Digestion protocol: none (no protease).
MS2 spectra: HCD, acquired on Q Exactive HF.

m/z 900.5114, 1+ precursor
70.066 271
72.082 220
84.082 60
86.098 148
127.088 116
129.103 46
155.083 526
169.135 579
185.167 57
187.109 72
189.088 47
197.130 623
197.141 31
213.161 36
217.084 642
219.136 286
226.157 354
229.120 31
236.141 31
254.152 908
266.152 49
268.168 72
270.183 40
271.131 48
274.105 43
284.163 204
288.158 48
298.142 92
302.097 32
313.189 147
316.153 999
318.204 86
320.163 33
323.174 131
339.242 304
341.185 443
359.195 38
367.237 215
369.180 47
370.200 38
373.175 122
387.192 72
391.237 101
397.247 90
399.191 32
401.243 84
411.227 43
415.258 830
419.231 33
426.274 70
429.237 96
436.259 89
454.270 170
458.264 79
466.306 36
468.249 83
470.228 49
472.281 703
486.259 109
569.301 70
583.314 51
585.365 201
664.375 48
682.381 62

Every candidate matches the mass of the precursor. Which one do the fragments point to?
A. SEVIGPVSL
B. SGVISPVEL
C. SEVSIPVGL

Candidate A, SEVIGPVSL.

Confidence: 0.99
Interpreted peaks:
y2+	219.136
y3+	318.204
y4+	415.258
y5+	472.281
y6+	585.365
b2+	217.084
b3+	316.153
b4+	429.237
b5+	486.259
b6+	583.314
b7+	682.381
y4-H2O+	397.247
y5-H2O+	454.270
b4-H2O+	411.227
b5-H2O+	468.249
b7-H2O+	664.375
a2+	189.088
a3+	288.158
a4+	401.243
a5+	458.264
internal GP-CO	127.088
internal GP	155.083
internal PV-CO	169.135
internal VI-CO	185.167
internal VS	187.109
internal PV	197.130
internal VI	213.161
internal EV	229.120
internal GPV	254.152
internal PVS-H2O	266.152
internal IGP	268.168
internal VIG	270.183
internal PVS	284.163
internal GPVS	341.185
internal VIGP	367.237
immonium P	70.066
immonium V	72.082
immonium L/I	86.098